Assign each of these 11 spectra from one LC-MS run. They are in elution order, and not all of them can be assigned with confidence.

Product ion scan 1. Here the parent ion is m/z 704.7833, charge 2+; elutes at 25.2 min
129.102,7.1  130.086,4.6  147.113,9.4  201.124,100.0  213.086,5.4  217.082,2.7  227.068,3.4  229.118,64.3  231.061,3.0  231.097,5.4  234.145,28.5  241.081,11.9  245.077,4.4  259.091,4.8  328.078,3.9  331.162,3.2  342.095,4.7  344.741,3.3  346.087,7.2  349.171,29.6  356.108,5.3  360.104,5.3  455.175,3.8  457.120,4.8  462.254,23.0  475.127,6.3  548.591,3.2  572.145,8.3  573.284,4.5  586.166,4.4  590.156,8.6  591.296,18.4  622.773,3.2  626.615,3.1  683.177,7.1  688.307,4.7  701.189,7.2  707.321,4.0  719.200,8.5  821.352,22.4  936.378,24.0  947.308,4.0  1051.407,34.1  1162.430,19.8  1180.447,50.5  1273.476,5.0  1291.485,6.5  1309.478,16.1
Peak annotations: [(129.102, "y1-H2O"), (130.086, "y1-NH3"), (147.113, "y1"), (201.124, "a2"), (217.082, "ED-CO internal"), (227.068, "ED-H2O internal"), (229.118, "b2"), (231.061, "DD internal"), (231.097, "EE-CO internal"), (234.145, "y2"), (241.081, "EE-H2O internal"), (245.077, "ED internal"), (259.091, "EE internal"), (331.162, "y3-H2O"), (342.095, "EDD-H2O internal"), (346.087, "DDD internal"), (349.171, "y3"), (360.104, "EDD internal"), (455.175, "b4-H2O"), (462.254, "y4"), (475.127, "EDDD internal"), (573.284, "y5-H2O"), (591.296, "y5"), (688.307, "y6-H2O"), (821.352, "y7"), (936.378, "y8"), (947.308, "b8"), (1051.407, "y9"), (1162.430, "y10-H2O"), (1180.447, "y10"), (1291.485, "y11-H2O"), (1309.478, "y11")]
Match: VEEDDDDELDSK
Confidence: high

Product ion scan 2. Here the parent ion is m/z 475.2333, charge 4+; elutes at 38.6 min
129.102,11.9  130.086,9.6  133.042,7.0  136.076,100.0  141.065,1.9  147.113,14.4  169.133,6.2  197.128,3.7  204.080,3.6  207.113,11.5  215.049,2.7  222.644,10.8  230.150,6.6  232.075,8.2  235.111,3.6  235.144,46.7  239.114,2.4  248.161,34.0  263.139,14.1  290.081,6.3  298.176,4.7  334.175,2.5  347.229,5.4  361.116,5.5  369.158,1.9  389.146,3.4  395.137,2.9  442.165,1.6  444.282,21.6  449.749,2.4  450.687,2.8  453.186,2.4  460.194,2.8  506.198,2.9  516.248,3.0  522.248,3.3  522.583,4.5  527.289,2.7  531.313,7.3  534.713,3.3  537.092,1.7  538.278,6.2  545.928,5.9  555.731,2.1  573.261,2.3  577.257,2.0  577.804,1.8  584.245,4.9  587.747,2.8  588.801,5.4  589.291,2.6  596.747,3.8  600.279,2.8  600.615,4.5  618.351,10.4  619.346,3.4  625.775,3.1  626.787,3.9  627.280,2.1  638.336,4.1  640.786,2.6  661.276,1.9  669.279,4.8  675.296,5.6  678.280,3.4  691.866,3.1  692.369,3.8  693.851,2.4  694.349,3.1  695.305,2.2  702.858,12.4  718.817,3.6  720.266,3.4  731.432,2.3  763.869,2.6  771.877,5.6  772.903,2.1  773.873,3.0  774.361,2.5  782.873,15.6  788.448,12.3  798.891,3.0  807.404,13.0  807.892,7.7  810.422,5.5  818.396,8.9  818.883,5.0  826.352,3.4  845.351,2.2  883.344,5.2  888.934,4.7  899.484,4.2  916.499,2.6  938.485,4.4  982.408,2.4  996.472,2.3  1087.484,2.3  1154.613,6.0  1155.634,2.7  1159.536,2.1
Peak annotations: [(129.102, "y1-H2O"), (130.086, "y1-NH3"), (133.042, "Imm-C(cam)"), (136.076, "Imm-Y"), (147.113, "y1"), (169.133, "PV-CO internal"), (197.128, "PV internal"), (204.080, "AC[+57.0215]-CO internal"), (222.644, "y4 2+"), (230.150, "y2-H2O"), (232.075, "AC[+57.0215] internal"), (235.144, "a2"), (239.114, "TH internal"), (248.161, "y2"), (263.139, "b2"), (298.176, "PVT internal"), (334.175, "b3"), (347.229, "y3"), (395.137, "YAC[+57.0215] internal"), (444.282, "y4"), (449.749, "y9-H2O 2+"), (522.248, "y14 3+"), (522.583, "y14 3+ M+1"), (527.289, "y10 2+"), (531.313, "y5"), (545.928, "y15 3+"), (555.731, "b9 2+"), (577.804, "y11 2+"), (584.245, "b10 2+"), (600.279, "y16 3+"), (600.615, "y16 3+ M+1"), (618.351, "y6"), (640.786, "b11 2+"), (675.296, "b12-H2O 2+"), (693.851, "y13-H2O 2+"), (694.349, "y13-NH3 2+"), (702.858, "y13 2+"), (718.817, "b13-H2O 2+"), (731.432, "y7"), (773.873, "y14-H2O 2+"), (774.361, "y14-NH3 2+"), (782.873, "y14 2+"), (788.448, "y8"), (818.396, "y15 2+"), (845.351, "b7"), (899.484, "y9-NH3"), (916.499, "y9"), (982.408, "b8"), (1154.613, "y11")]
Match: VYAC[+57.0215]EVTHQGLSSPVTK, carrying a sodium ion in place of a proton (+21.982 Da) at an undetermined site
Confidence: fairly high

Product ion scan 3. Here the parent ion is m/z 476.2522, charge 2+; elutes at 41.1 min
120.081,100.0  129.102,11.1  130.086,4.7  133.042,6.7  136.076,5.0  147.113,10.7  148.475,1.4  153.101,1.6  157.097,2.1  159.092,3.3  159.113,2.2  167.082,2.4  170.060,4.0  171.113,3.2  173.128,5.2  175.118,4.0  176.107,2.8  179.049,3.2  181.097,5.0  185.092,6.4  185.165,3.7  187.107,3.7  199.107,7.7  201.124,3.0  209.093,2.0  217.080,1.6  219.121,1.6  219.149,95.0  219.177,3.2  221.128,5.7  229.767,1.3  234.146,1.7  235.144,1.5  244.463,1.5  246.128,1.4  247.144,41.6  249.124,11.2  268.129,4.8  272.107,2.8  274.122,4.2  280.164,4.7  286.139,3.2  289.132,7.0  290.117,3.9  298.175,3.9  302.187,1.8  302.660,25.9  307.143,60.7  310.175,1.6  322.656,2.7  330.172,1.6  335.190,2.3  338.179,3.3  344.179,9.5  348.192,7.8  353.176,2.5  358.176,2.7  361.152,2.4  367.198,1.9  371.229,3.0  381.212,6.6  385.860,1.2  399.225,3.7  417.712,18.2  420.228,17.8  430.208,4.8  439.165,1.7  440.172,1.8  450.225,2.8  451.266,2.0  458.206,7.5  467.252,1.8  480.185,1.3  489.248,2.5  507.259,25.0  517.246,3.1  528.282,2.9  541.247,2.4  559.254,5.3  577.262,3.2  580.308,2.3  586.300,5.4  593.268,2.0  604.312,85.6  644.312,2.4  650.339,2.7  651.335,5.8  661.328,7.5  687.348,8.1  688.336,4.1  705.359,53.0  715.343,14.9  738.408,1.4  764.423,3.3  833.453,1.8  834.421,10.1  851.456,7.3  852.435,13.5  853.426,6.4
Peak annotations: [(120.081, "Imm-F"), (129.102, "y1-H2O"), (130.086, "y1-NH3"), (133.042, "Imm-C(cam)"), (147.113, "y1"), (157.097, "PS-CO internal"), (167.082, "PS-H2O internal"), (171.113, "TP-CO internal"), (173.128, "SI-CO internal"), (181.097, "TP-H2O internal"), (185.092, "PS internal"), (199.107, "TP internal"), (201.124, "SI internal"), (219.149, "a2"), (221.128, "FT-CO internal"), (246.128, "IC[+57.0215]-CO internal"), (247.144, "b2"), (249.124, "FT internal"), (268.129, "TPS-H2O internal"), (274.122, "IC[+57.0215] internal"), (280.164, "PSI-H2O internal"), (286.139, "TPS internal"), (289.132, "y2-H2O"), (290.117, "y2-NH3"), (298.175, "PSI internal"), (302.660, "y5 2+"), (307.143, "y2"), (344.179, "y6-H2O 2+"), (348.192, "b3"), (361.152, "SIC[+57.0215] internal"), (399.225, "TPSI internal"), (417.712, "y7-H2O 2+"), (420.228, "y3"), (458.206, "PSIC[+57.0215] internal"), (467.252, "parent-H2O 2+"), (489.248, "y4-H2O"), (507.259, "y4"), (586.300, "y5-H2O"), (604.312, "y5"), (687.348, "y6-H2O"), (688.336, "y6-NH3"), (705.359, "y6"), (834.421, "y7-H2O"), (852.435, "y7")]
Match: VFTPSIC[+57.0215]K
Confidence: high

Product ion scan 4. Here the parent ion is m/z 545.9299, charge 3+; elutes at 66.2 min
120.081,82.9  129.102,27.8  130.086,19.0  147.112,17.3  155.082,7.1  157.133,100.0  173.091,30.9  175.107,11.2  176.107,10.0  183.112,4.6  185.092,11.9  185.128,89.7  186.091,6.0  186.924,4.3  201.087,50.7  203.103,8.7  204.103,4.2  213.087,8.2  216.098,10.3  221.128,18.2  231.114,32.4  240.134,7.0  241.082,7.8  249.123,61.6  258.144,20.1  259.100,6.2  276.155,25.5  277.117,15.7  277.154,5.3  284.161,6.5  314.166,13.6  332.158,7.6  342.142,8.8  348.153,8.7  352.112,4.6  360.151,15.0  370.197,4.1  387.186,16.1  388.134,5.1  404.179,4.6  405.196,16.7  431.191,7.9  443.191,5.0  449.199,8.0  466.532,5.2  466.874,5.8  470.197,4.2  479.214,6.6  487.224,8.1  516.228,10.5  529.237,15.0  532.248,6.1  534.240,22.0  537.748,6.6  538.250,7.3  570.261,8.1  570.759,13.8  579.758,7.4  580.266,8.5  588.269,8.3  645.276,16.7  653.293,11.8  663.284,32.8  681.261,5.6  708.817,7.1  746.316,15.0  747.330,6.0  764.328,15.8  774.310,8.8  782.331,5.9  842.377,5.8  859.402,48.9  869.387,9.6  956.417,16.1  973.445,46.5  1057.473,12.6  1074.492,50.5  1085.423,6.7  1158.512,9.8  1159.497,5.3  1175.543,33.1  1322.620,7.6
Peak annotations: [(120.081, "Imm-F"), (129.102, "y1-H2O"), (130.086, "y1-NH3"), (147.112, "y1"), (157.133, "a2"), (173.091, "AE-CO internal"), (185.092, "T[-18.0106]E-CO internal"), (185.128, "b2"), (201.087, "AE internal"), (203.103, "y3 2+"), (213.087, "T[-18.0106]E internal"), (216.098, "TN internal"), (221.128, "FT-CO internal"), (231.114, "FT-H2O internal"), (249.123, "FT internal"), (258.144, "y2-H2O"), (276.155, "y2"), (277.117, "EF internal"), (314.166, "b3"), (348.153, "AEF internal"), (387.186, "y3-H2O"), (388.134, "EEE internal"), (405.196, "y3"), (449.199, "AEFT internal"), (479.214, "EFTT internal"), (487.224, "y8 2+"), (516.228, "y4-H2O"), (529.237, "y9-NH3 2+"), (534.240, "y4"), (537.748, "y9 2+"), (538.250, "y9 2+ M+1"), (579.758, "y10-NH3 2+"), (588.269, "y10 2+"), (645.276, "y5-H2O"), (653.293, "y11-NH3 2+"), (663.284, "y5"), (746.316, "y6"), (842.377, "y7-NH3"), (859.402, "y7"), (956.417, "y8-NH3"), (973.445, "y8"), (1057.473, "y9-NH3"), (1074.492, "y9"), (1158.512, "y10-NH3"), (1175.543, "y10"), (1322.620, "y11")]
Match: IAEFTTNLT[-18.0106]EEEEK
Confidence: medium

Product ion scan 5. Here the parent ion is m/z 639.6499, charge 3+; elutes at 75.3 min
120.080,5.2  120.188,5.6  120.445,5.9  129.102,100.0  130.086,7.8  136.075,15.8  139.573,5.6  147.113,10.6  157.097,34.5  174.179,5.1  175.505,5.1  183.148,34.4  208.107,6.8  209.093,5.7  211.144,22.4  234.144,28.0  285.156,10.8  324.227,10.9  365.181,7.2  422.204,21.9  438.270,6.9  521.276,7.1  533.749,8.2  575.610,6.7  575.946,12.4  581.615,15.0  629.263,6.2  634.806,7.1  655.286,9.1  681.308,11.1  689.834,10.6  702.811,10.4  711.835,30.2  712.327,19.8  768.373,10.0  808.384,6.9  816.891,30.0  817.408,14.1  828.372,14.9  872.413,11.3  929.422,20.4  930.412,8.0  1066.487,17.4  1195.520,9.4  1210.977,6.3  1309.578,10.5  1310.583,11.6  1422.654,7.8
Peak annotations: [(120.080, "Imm-F"), (129.102, "a2"), (130.086, "y1-NH3"), (147.113, "y1"), (157.097, "b2"), (183.148, "PI-CO internal"), (211.144, "PI internal"), (234.144, "y2"), (285.156, "b3"), (324.227, "PIL internal"), (365.181, "y3"), (422.204, "y4"), (438.270, "VQPI internal"), (521.276, "y5"), (533.749, "y9 2+"), (655.286, "y11 2+"), (681.308, "y6"), (689.834, "b12-H2O 2+"), (702.811, "y12-H2O 2+"), (711.835, "y12 2+"), (768.373, "y13 2+"), (808.384, "y14-NH3 2+"), (816.891, "y14 2+"), (828.372, "y7"), (872.413, "y15-NH3 2+"), (929.422, "y8"), (1066.487, "y9"), (1195.520, "y10"), (1309.578, "y11"), (1310.583, "y11 M+1"), (1422.654, "y12")]
Match: GVQPILNEHTFC[+57.0215]VGMSK
Confidence: high

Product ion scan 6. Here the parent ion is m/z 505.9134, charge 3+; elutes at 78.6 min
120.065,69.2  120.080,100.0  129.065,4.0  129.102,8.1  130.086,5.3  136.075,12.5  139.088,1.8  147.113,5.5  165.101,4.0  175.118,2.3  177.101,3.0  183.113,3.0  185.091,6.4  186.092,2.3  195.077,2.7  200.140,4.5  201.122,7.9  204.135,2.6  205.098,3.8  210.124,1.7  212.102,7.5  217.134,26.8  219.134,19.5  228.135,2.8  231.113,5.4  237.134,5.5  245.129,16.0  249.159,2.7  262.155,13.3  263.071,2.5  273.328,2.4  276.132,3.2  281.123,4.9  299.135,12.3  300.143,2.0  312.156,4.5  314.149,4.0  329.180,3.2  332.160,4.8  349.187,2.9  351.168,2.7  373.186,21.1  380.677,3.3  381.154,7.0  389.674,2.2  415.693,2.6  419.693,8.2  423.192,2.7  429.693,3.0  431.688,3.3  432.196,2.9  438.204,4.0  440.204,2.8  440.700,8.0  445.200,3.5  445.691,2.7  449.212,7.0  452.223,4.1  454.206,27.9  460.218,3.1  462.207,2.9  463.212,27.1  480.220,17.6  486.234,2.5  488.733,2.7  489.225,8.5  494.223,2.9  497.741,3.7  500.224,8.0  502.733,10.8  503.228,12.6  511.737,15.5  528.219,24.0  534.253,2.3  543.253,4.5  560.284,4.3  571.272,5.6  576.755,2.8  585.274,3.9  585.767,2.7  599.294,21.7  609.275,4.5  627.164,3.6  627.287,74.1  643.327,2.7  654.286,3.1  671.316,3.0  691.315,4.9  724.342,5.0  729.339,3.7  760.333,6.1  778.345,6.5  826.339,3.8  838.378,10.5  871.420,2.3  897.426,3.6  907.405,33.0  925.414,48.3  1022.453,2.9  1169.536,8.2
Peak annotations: [(120.065, "y1"), (120.080, "Imm-F"), (177.101, "a2"), (185.091, "SP internal"), (200.140, "QV-CO internal"), (201.122, "y2-H2O"), (205.098, "b2"), (212.102, "PN internal"), (217.134, "PF-CO internal"), (219.134, "y2"), (228.135, "QV internal"), (237.134, "HV internal"), (245.129, "PF internal"), (276.132, "FQ internal"), (281.123, "PNS-H2O internal"), (299.135, "PNS internal"), (314.149, "b6 2+"), (329.180, "y3-H2O"), (332.160, "SPF internal"), (373.186, "PFQ internal"), (381.154, "GGEH internal"), (419.693, "b8 2+"), (454.206, "b9-H2O 2+"), (460.218, "SPFQ internal"), (463.212, "b9 2+"), (500.224, "a5"), (502.733, "b10-H2O 2+"), (503.228, "b10-NH3 2+"), (511.737, "b10 2+"), (528.219, "b5"), (543.253, "PNSPF internal"), (576.755, "b11-NH3 2+"), (585.274, "b11 2+"), (599.294, "a6"), (609.275, "b6-H2O"), (627.287, "b6"), (671.316, "PNSPFQ internal"), (724.342, "b7"), (838.378, "b8"), (871.420, "y8-H2O"), (897.426, "a9"), (907.405, "b9-H2O"), (925.414, "b9"), (1169.536, "b11")]
Match: FGGEHVPNSPFQVT
Confidence: high

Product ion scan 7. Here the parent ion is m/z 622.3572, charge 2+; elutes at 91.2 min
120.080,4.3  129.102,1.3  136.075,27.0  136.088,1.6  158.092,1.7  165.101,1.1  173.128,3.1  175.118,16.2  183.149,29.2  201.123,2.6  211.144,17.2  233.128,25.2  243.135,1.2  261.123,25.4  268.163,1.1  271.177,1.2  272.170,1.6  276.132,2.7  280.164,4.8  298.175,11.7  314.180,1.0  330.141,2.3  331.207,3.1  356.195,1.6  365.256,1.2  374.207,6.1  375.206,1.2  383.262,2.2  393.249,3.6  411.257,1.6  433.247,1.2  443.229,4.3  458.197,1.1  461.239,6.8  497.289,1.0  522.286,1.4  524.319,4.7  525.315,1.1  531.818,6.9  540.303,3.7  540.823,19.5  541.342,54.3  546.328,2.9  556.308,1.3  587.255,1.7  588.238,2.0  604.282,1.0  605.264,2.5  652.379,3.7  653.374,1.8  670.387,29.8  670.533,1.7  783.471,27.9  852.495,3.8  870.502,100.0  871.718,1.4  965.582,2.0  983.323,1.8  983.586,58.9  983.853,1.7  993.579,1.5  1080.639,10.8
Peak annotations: [(136.075, "Imm-Y"), (158.092, "y1-NH3"), (173.128, "LS-CO internal"), (175.118, "y1"), (183.149, "PL-CO internal"), (201.123, "LS internal"), (211.144, "PL internal"), (233.128, "a2"), (243.135, "IE internal"), (261.123, "b2"), (268.163, "PIG internal"), (271.177, "y5 2+"), (280.164, "PLS-H2O internal"), (298.175, "PLS internal"), (314.180, "y3-NH3"), (331.207, "y3"), (356.195, "b3-H2O"), (374.207, "b3"), (411.257, "PLSI internal"), (433.247, "a4"), (443.229, "b4-H2O"), (461.239, "b4"), (524.319, "y5-NH3"), (531.818, "y10-H2O 2+"), (540.303, "PLSIE internal"), (540.823, "y10 2+"), (541.342, "y5"), (556.308, "b5-H2O"), (652.379, "y6-H2O"), (670.387, "y6"), (783.471, "y7"), (852.495, "y8-H2O"), (870.502, "y8"), (965.582, "y9-H2O"), (983.586, "y9"), (1080.639, "y10")]
Match: YPLSIEPIGVR
Confidence: high

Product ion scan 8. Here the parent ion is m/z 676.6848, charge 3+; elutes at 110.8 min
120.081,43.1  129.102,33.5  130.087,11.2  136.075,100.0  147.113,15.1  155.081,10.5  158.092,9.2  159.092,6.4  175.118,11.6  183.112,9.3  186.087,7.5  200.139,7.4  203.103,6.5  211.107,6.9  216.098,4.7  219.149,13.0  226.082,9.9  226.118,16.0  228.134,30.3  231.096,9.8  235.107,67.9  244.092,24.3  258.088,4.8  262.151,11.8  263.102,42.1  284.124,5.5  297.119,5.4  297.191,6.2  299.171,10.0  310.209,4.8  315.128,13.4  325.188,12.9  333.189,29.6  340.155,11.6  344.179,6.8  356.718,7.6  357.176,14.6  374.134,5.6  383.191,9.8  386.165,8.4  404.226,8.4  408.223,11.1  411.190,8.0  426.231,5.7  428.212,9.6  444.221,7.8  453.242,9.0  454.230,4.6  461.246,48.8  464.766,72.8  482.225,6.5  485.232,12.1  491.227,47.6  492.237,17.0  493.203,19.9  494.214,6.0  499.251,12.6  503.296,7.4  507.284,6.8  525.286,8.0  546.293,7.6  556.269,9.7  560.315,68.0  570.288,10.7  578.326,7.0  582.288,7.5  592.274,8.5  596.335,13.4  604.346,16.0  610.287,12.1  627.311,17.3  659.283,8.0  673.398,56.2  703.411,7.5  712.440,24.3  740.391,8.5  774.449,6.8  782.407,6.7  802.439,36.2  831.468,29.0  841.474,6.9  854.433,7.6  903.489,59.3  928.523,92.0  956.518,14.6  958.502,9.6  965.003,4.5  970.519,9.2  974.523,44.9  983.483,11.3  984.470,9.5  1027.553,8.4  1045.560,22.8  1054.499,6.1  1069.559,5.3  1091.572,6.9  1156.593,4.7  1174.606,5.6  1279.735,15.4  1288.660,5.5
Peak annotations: [(158.092, "y1-NH3"), (175.118, "y1"), (200.139, "a2"), (211.107, "b2-NH3"), (228.134, "b2"), (262.151, "y2"), (297.119, "NEA-H2O internal"), (299.171, "VQA internal"), (315.128, "NEA internal"), (333.189, "y3"), (340.155, "b3-NH3"), (344.179, "TEL internal"), (357.176, "b3"), (386.165, "NEAA internal"), (411.190, "b4-NH3"), (428.212, "b4"), (444.221, "y4-NH3"), (461.246, "y4"), (482.225, "b5-NH3"), (499.251, "b5"), (560.315, "y5"), (570.288, "b6"), (610.287, "b7-NH3"), (627.311, "b7"), (673.398, "y6"), (740.391, "b8"), (802.439, "y7"), (854.433, "b9"), (903.489, "y8"), (956.518, "y9-H2O"), (974.523, "y9"), (983.483, "b10"), (1027.553, "y10-H2O"), (1045.560, "y10"), (1054.499, "b11"), (1156.593, "y11-H2O"), (1174.606, "y11"), (1288.660, "y12")]
Match: LNEAAAGLNQ[+0.9840]AATELVQASR
Confidence: fairly high

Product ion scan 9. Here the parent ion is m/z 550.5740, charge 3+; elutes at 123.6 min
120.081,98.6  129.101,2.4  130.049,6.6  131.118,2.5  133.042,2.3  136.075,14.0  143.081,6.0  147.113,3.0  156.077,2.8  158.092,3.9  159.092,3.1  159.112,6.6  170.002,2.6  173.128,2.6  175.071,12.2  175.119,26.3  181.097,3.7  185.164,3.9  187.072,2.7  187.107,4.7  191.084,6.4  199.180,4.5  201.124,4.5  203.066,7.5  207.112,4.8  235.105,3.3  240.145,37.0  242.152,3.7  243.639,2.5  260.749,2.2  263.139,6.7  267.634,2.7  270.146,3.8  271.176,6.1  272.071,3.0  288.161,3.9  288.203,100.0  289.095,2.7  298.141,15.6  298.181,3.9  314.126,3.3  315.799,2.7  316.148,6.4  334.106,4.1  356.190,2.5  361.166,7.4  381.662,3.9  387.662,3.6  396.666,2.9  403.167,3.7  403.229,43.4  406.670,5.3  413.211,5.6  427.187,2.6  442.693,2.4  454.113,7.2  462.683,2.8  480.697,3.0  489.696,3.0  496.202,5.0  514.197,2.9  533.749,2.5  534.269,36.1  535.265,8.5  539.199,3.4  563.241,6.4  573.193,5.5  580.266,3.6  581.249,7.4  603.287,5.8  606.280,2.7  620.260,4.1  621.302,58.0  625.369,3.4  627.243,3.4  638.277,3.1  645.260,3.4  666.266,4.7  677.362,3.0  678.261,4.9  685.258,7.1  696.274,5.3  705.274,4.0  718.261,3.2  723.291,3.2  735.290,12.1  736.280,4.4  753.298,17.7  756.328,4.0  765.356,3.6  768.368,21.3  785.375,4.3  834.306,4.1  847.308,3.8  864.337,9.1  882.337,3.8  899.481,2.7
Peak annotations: [(120.081, "Imm-F"), (158.092, "y1-NH3"), (173.128, "SL-CO internal"), (175.071, "a2"), (175.119, "y1"), (187.072, "GE internal"), (201.124, "SL internal"), (203.066, "b2"), (207.112, "FS-CO internal"), (235.105, "FS internal"), (267.634, "y4 2+"), (271.176, "y2-NH3"), (288.203, "y2"), (298.141, "b3-H2O"), (316.148, "b3"), (334.106, "SMD internal"), (403.229, "y3"), (454.113, "QD[+23.9581]GE internal"), (534.269, "y4"), (603.287, "y5-H2O"), (621.302, "y5"), (678.261, "b6-H2O"), (696.274, "b6"), (735.290, "b7-H2O"), (736.280, "b7-NH3"), (753.298, "b7"), (768.368, "y6"), (864.337, "b8-H2O"), (882.337, "b8")]
Match: DSLLQDGEFSMDLR and an aluminium ion in place of three protons (+23.958 Da), position not fixed by the fragments
Confidence: fairly high

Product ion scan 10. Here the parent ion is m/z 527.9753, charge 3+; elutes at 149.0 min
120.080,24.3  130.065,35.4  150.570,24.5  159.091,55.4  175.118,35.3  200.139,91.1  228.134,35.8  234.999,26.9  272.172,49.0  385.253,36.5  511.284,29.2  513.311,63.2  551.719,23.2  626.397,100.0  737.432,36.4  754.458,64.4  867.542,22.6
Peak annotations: [(159.091, "Imm-W"), (175.118, "y1"), (200.139, "a2"), (228.134, "b2"), (272.172, "y2"), (385.253, "y3"), (511.284, "b5-H2O"), (513.311, "y4"), (626.397, "y5"), (737.432, "y6-NH3"), (754.458, "y6"), (867.542, "y7")]
Match: NLVTTWLQLQIPR
Confidence: high

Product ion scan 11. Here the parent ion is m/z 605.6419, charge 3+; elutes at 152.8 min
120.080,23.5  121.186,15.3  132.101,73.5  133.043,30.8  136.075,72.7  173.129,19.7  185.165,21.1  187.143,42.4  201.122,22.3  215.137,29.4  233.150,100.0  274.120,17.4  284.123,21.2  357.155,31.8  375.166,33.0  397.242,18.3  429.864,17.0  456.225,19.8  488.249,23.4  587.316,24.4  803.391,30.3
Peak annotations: [(132.101, "y1"), (133.043, "Imm-C(cam)"), (136.075, "Imm-Y"), (173.129, "VT-CO internal"), (187.143, "a2"), (201.122, "VT internal"), (215.137, "b2"), (233.150, "y2"), (274.120, "C[+57.0215]L internal"), (357.155, "b3-H2O"), (375.166, "b3"), (488.249, "b4"), (587.316, "b5"), (803.391, "b7")]
Match: LTC[+57.0215]LVTDLTTYDSVTI
Confidence: fairly high

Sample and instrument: Organism(s): Homo sapiens. Recorded for this sample: material: L-PRF conditioned medium; extract: conditioned medium, 3 kDa ultrafiltration. The peptides come from proteins digested with trypsin. Run on LTQ Orbitrap Elite, fragmented with HCD.